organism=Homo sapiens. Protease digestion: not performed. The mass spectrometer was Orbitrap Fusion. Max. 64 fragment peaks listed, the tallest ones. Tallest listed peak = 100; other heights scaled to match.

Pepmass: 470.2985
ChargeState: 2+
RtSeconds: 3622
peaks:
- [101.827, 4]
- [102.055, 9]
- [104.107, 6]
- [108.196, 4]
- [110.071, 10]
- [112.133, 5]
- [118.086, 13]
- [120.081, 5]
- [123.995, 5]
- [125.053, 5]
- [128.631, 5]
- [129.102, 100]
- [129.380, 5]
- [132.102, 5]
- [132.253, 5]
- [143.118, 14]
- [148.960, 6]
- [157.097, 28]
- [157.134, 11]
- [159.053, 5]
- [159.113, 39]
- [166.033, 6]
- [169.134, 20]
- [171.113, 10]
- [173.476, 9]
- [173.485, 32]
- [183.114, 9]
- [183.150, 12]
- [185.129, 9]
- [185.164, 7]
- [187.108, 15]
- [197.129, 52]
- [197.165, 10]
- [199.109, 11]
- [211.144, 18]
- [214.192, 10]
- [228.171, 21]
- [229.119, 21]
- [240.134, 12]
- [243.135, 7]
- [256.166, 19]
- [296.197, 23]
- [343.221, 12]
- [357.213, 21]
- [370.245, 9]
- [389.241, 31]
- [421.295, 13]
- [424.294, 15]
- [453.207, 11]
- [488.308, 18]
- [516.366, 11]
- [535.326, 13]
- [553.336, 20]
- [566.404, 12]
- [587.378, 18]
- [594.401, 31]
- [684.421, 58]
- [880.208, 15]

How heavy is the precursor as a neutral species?
938.582 Da = 2 × (m/z − 1.00728).

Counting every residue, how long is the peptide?
9 residues in total.

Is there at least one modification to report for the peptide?
No modifications to list.

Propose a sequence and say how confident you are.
{"GVVPVVKEL": "99%"}

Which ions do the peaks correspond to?
102.055: Imm-E, 129.102: a2, 132.102: y1, 157.097: b2, 228.171: a3, 243.135: y2-H2O, 256.166: b3, 296.197: internal VVP, 357.213: internal VKE, 389.241: y3, 424.294: internal PVVK, 488.308: y4, 553.336: internal PVVKE, 587.378: y5